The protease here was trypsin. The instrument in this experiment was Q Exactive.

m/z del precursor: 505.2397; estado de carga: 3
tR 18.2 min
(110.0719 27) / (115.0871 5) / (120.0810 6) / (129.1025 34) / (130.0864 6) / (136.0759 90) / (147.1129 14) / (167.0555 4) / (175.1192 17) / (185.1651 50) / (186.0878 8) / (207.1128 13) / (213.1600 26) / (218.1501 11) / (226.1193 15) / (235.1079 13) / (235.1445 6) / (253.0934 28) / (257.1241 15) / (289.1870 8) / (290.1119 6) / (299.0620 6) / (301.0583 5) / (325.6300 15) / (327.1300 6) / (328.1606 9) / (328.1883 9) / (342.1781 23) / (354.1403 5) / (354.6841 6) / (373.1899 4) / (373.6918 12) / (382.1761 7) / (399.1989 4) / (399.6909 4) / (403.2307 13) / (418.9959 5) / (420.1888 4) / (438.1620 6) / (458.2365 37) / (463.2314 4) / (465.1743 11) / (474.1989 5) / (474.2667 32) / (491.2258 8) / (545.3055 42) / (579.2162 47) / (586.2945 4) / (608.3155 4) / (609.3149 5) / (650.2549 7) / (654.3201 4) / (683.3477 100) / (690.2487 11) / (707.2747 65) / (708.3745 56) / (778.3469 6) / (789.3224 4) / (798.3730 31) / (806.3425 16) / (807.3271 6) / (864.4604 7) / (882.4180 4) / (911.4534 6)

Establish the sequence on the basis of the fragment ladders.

The 3+ precursor ion, m/z 505.2397, has neutral mass 1512.697 Da.

The y series goes from the C-terminus, and its starting value is water plus a proton (19.018):
y1 147.1129: +128.0951 = K
y2 218.1501: +71.0372 = A
y3 289.1870: +71.0369 = A
y4 403.2307: +114.0437 = N
y5 474.2667: +71.0360 = A
y6 545.3055: +71.0388 = A
y7 708.3745: +163.0690 = Y
y(n) 864.4604: +156.0859 = perhaps R, or G + V (order unknown)
Going from the last y ion to the whole peptide (MH+): 649.24 = a stretch of undetermined residues

b series, reading in from the N-terminus, initial value a proton (1.007):
b2 253.0934: +252.0861 = perhaps D + H (order unknown)
b4 465.1743: +212.0809 = perhaps D + P (order unknown)
b5 579.2162: +114.0419 = N
b6 650.2549: +71.0387 = A
b7 707.2747: +57.0198 = G
b8 806.3425: +99.0678 = V

That gives (252.0861 Da)(212.0809 Da)NAGVYAANAAK; these steps do not settle the rest.

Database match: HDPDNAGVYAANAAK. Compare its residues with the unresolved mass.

HD weighs 252.086, for the gap of 252.0861.
PD weighs 212.080, for the gap of 212.0809.
Peptide mass: 1512.696 Da (calculated).

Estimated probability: 99%
Peak assignments: 147.1129 (y1), 218.1501 (y2), 289.1870 (y3), 403.2307 (y4), 474.2667 (y5), 545.3055 (y6), 708.3745 (y7), 354.6841 (y7++), 864.4604 (y9), 253.0934 (b2), 465.1743 (b4), 579.2162 (b5), 290.1119 (b5++), 650.2549 (b6), 325.6300 (b6++), 707.2747 (b7), 354.1403 (b7++), 806.3425 (b8), 129.1025 (y1-H2O), 130.0864 (y1-NH3), 690.2487 (b7-NH3), 789.3224 (b8-NH3), 778.3469 (a8), 186.0878 (int(NA)), 207.1128 (int(YA-CO)), 235.1079 (int(YA)), 257.1241 (int(AAN)), 327.1300 (int(PDN)), 328.1606 (int(AANA)), 342.1781 (int(NAGV)), 420.1888 (int(YAAN)), 110.0719 (imm. H), 136.0759 (imm. Y)
Likely co-fragmented peptide: VLDPQPGER/2 at m/z 505.77, with 175.1192 (y1), 213.1600 (b2), 328.1883 (b3), 458.2365 (y4), 586.2945 (y5), 683.3477 (y6), 798.3730 (y7), 911.4534 (y8)